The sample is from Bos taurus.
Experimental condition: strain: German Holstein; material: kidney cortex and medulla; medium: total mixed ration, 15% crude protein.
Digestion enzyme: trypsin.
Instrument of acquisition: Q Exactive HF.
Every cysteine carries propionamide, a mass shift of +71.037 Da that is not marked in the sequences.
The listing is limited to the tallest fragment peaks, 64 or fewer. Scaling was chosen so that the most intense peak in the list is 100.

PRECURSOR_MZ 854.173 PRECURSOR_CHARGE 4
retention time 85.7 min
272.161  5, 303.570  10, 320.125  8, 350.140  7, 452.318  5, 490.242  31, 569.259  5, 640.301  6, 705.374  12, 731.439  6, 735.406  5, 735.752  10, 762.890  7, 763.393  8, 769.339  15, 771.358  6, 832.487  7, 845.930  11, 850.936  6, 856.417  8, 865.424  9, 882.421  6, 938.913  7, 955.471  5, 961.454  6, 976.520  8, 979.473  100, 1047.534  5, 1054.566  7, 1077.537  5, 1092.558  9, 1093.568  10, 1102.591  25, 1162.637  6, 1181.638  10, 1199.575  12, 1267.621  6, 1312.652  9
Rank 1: GFDPVSTVVHELTFQAMAYDLLPIENDTYK - toss-up, 60%; another sequence or form - toss-up, 40%
Assigned peaks:
mz,ion
320.125,b_3
490.242,y_8^2+
569.259,int(PIEND)
640.301,y_5
769.339,y_6
856.417,b_16-17^2+
882.421,y_7
979.473,y_8
1092.558,y_9
1093.568,y_9 13C